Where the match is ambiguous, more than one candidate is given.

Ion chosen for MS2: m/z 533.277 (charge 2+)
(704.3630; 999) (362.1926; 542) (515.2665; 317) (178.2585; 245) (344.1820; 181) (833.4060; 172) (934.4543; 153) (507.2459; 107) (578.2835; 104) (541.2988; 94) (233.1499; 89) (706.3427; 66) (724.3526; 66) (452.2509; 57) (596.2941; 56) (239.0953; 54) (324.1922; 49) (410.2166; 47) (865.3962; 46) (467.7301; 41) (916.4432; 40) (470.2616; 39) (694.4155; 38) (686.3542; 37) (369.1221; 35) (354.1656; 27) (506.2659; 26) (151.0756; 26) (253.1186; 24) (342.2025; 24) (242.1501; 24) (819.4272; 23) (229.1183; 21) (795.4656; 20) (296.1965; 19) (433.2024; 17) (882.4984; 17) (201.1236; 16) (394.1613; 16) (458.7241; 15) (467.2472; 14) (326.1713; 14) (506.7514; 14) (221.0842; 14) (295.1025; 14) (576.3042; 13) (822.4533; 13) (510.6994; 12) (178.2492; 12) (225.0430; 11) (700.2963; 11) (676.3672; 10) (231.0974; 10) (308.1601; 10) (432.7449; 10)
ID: EVIQAYETL, probability 0.99
Modifications: none | Formula: C48H76N10O17 | Calculated mass: 1064.5390 Da | Bonds covered: 7 of 8 | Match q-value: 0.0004 | Protein: Symplekin (SYMPK, Q92797) | Precursor neutral mass: 1064.539 Da
Ions assigned: a2 (201.1236) | b2 (229.1183) | internal-ET (231.0974) | y2 (233.1499) | internal-IQ (242.1501) | b3-H2O (324.1922) | b3 (342.2025) | y3-H2O (344.1820) | y3 (362.1926) | internal-YET (394.1613) | b4-H2O (452.2509) | b4 (470.2616) | y4-H2O (507.2459) | b5 (541.2988) | y5-H2O (578.2835) | y5 (596.2941) | a6 (676.3672) | b6-H2O (686.3542) | b6 (704.3630) | y6-H2O (706.3427) | y6 (724.3526) | y7-H2O (819.4272) | b7 (833.4060) | b8-H2O (916.4432) | b8 (934.4543)

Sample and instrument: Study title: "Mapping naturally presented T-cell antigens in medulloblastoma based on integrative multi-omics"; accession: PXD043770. The sample material stems from Homo sapiens. Sample conditions: material: brain tumor tissue; clinical group: medulloblastoma; extract: HLA class I immunoprecipitation (W6/32). The peptides were not produced by a protease digestion step. Precursors were fragmented using CID; instrument: Orbitrap Fusion Lumos.